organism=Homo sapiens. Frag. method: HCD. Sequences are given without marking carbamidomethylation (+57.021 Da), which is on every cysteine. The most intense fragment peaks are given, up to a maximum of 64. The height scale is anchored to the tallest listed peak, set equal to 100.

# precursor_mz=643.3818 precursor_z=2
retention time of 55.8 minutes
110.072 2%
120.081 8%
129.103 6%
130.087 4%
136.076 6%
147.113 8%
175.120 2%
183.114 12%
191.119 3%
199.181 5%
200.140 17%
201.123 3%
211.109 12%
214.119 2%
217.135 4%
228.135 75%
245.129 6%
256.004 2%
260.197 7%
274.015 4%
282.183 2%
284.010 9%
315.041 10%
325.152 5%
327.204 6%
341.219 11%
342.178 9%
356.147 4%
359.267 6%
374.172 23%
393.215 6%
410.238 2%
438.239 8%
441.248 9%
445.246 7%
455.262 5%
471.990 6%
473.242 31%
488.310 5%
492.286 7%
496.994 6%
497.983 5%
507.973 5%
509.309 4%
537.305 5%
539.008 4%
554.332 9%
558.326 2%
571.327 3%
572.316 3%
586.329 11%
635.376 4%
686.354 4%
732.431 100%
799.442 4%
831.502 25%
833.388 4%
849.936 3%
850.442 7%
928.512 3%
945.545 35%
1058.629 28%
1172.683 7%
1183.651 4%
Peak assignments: {"imm. F": 120.081, "y1-H2O": 129.103, "y1-NH3": 130.087, "y1": 147.113, "a2": 200.140, "b2-NH3": 211.109, "internal-NV": 214.119, "internal-PF-CO": 217.135, "b2": 228.135, "internal-PF": 245.129, "y2": 260.197, "internal-LNV": 327.204, "b3": 341.219, "internal-NLN": 342.178, "y3": 359.267, "internal-PFE": 374.172, "b4-NH3": 438.239, "internal-NLNV": 441.248, "b4": 455.262, "internal-VPFE": 473.242, "y4": 488.310, "b5-NH3": 537.305, "b5": 554.332, "internal-PFEVI": 586.329, "y5": 635.376, "y6": 732.431, "y7": 831.502, "y8-NH3": 928.512, "y8": 945.545, "y9": 1058.629}
Putative peptide: INLNVPFEVIK (confident)
Theoretical neutral mass: 1284.7442 Da; Mass error: +3.8 ppm; Explained intensity: 75%; Protein match: GTP:AMP phosphotransferase AK3, mitochondrial (AK3, Q9UIJ7); Species: Homo sapiens; Measured neutral mass: 1284.749 Da; Order taken from the database: I1-N2